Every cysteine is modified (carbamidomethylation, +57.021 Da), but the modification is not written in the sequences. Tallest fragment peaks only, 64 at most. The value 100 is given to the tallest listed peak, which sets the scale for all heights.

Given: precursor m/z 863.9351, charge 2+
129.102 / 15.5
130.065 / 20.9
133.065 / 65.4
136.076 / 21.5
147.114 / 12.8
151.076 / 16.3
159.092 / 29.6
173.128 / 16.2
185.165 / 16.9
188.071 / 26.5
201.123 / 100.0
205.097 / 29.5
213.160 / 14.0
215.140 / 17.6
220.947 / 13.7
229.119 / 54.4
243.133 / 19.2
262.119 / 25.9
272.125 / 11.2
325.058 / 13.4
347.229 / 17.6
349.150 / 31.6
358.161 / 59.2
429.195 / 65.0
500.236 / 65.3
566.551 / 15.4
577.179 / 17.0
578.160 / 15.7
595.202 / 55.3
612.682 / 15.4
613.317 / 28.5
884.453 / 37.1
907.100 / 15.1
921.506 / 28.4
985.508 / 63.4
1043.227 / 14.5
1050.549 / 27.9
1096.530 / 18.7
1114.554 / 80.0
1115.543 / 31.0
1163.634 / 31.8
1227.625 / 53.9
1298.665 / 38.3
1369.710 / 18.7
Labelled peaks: 147.114 = y1 +K, 347.229 = y3 +SL, 884.453 = y7, 985.508 = y8 +T, 1114.554 = y9 +E, 1227.625 = y10 +L, 1298.665 = y11 +A, 1369.710 = y12 +A, 229.119 = b2 +DI, 358.161 = b3 +E, 429.195 = b4 +A, 500.236 = b5 +A, 613.317 = b6 +L, 129.102 = y1-18, 921.506 = y8-64, 1050.549 = y9-64, 1096.530 = y9-18, 1163.634 = y10-64, 201.123 = a2, 215.140 = internal IE-28, 243.133 = internal IE, 272.125 = internal EAA, 136.076 = Y immonium
Interpretation: DIEAALETYNLM[Oxidation]SLK 0.99
Mods: oxidation on M12
Molecular formula: C75H123N17O27S
Calculated mass: 1725.8495 Da
Matched intensity: 64%
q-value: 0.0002
Protein: Ribonucleoside-diphosphate reductase large chain 1 (RNR1, P21524)
Residues: 182-196
Taxon: Saccharomyces cerevisiae

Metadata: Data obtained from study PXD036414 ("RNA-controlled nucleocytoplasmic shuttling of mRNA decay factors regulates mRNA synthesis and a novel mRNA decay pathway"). Biological source: Saccharomyces cerevisiae. Sample conditions: treatment: anti-FLAG pull-down (bait Xrn1-FLAG); extract: SDS-PAGE in-gel tryptic digest. Digestion of the proteins employed trypsin. Fragmentation by HCD; spectra measured on Q Exactive.